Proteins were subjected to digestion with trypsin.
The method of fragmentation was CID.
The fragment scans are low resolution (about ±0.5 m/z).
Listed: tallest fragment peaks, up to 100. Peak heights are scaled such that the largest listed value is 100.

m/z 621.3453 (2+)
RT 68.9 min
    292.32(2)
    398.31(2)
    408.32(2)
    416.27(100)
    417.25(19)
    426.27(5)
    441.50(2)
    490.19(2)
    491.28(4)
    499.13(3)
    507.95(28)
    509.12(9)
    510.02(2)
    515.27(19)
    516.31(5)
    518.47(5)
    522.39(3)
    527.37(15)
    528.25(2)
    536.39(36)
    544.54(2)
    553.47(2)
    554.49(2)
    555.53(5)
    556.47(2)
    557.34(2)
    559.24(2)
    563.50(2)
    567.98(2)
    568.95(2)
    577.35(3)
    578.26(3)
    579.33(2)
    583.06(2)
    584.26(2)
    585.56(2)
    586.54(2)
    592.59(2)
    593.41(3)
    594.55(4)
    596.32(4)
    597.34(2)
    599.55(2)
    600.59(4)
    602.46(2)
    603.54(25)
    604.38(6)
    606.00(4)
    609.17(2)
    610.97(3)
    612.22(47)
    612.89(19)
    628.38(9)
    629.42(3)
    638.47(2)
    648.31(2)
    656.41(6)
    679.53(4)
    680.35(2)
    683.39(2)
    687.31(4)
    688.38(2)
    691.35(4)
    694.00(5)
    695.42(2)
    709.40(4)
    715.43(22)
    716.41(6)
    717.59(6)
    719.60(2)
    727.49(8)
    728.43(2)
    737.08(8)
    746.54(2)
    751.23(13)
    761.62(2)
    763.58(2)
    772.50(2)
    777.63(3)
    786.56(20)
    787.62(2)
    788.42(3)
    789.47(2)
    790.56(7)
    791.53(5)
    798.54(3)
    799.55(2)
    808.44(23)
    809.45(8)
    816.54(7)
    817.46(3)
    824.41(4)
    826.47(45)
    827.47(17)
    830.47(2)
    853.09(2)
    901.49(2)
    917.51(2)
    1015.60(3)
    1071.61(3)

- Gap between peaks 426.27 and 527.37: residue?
  Difference 101.10, in line with threonine (T) (residue mass 101.05).

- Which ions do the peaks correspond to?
  416.27 y4, 515.27 y5, 628.38 y6, 715.43 y7, 816.54 y8, 917.51 y9, 507.95 y10^2, 1071.61 y11, 536.39 y11^2, 426.27 b5, 527.37 b6, 727.49 b8, 826.47 b9, 596.32 b7-18, 709.40 b8-18, 808.44 b9-18, 612.22 prec-18^2, 417.25 y4 M+1, 516.31 y5 M+1, 528.25 b6 M+1, 597.34 b7-18 M+1, 629.42 y6 M+1, 716.41 y7 M+1, 728.43 b8 M+1, 809.45 b9-18 M+1, 817.46 y8 M+1, 827.47 b9 M+1

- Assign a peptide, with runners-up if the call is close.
  GLGPTTSLVPGSR (99%)

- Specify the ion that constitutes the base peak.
  The peak at m/z 416.27 comes from y4, that is, the last 4 residues (PGSR), charge 1+.